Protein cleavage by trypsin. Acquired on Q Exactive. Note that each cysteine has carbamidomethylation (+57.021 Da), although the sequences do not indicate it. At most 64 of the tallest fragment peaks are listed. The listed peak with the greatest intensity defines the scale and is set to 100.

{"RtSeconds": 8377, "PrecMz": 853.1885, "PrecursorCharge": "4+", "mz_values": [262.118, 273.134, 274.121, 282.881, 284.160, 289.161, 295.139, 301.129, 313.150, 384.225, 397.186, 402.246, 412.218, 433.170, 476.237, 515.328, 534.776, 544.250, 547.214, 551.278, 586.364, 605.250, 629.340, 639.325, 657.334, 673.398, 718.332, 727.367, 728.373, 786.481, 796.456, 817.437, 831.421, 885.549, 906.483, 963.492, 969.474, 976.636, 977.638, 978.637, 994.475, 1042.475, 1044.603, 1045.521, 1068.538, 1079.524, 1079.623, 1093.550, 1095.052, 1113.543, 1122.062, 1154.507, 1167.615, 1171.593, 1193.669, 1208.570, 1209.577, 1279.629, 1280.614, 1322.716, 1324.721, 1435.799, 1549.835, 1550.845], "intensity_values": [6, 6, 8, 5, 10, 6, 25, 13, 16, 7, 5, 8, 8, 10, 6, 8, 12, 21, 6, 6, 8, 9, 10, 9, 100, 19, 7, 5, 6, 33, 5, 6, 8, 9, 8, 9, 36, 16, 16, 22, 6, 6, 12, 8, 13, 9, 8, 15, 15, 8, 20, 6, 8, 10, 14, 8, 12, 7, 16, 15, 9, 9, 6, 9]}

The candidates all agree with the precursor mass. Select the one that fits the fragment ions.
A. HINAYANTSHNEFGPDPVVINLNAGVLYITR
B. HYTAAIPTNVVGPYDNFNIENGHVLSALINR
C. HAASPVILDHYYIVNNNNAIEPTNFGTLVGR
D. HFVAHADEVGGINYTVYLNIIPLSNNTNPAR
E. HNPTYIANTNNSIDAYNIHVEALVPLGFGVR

Choice B, HYTAAIPTNVVGPYDNFNIENGHVLSALINR.

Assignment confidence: high
Ion assignments:
b6: 657.334
b9: 969.474
y7: 786.481
int. PTN-H2O: 295.139
b5: 544.250
y20++: 1122.062
y6: 673.398
int. PTN: 313.150
y19++: 1093.550
y12: 1322.716
y11: 1193.669
b2: 301.129
b10: 1068.538
b10++: 534.776
a6: 629.340
y21++: 1171.593
int. GPYD: 433.170
y14 13C: 1550.845
b6-H2O: 639.325
y13: 1435.799
y8: 885.549
y17++: 963.492
int. PTNV: 412.218
y20-NH3++: 1113.543
y10: 1079.623
y3: 402.246
b11: 1167.615
y5: 586.364
y4: 515.328
y14: 1549.835
b9-H2O++: 476.237
int. NF: 262.118
y2: 289.161
a2: 273.134